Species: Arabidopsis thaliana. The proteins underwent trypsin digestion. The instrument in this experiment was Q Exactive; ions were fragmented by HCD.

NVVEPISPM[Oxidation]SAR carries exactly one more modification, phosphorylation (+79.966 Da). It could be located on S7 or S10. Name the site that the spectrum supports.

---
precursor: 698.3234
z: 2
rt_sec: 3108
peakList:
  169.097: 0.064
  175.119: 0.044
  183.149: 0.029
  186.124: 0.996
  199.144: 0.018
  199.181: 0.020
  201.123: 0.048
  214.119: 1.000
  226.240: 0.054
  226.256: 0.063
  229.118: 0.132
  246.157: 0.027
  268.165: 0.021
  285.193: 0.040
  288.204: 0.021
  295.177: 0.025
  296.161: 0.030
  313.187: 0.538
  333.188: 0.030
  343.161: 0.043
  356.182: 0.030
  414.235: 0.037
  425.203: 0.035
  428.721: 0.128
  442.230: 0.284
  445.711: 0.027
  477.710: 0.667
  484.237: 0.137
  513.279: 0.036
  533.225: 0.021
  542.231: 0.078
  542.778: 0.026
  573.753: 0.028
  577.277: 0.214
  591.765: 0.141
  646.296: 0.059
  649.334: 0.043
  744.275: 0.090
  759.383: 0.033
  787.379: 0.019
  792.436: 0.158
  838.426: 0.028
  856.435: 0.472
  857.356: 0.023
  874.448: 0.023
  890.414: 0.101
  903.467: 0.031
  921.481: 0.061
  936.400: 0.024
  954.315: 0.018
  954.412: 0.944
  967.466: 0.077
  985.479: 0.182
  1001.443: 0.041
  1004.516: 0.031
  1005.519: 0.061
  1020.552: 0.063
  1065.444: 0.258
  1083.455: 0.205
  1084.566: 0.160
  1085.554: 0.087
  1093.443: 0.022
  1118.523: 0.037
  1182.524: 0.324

The modified site is S7, giving NVVEPIS[Phospho]PM[Oxidation]SAR. When tested against y(3) at 333.188 and y(5) at 577.277, the placement at S7 holds and the placement at S10 does not.

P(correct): 99%
Assignments: 175.119 y(1), 246.157 y(2), 333.188 y(3), 577.277 y(5), 744.275 y(6), 857.356 y(7), 954.412 y(8), 477.710 y(8)^2, 1083.455 y(9), 542.231 y(9)^2, 1182.524 y(10), 591.765 y(10)^2, 214.119 b(2), 313.187 b(3), 442.230 b(4), 513.279 y(5)-CH4SO, 646.296 y(6)-H3PO4, 759.383 y(7)-H3PO4, 856.435 y(8)-H3PO4, 890.414 y(8)-CH4SO, 936.400 y(8)-H2O, 428.721 y(8)-H3PO4^2, 445.711 y(8)-CH4SO^2, 985.479 y(9)-H3PO4, 1065.444 y(9)-H2O, 533.225 y(9)-H2O^2, 1118.523 y(10)-CH4SO, 542.778 y(10)-H3PO4^2, 295.177 b(3)-H2O, 296.161 b(3)-NH3, 425.203 b(4)-NH3, 186.124 a(2), 285.193 a(3), 414.235 a(4), 649.334 precursor-H3PO4^2, 199.144 internal-VV, 201.123 internal-VE-CO, 229.118 internal-VE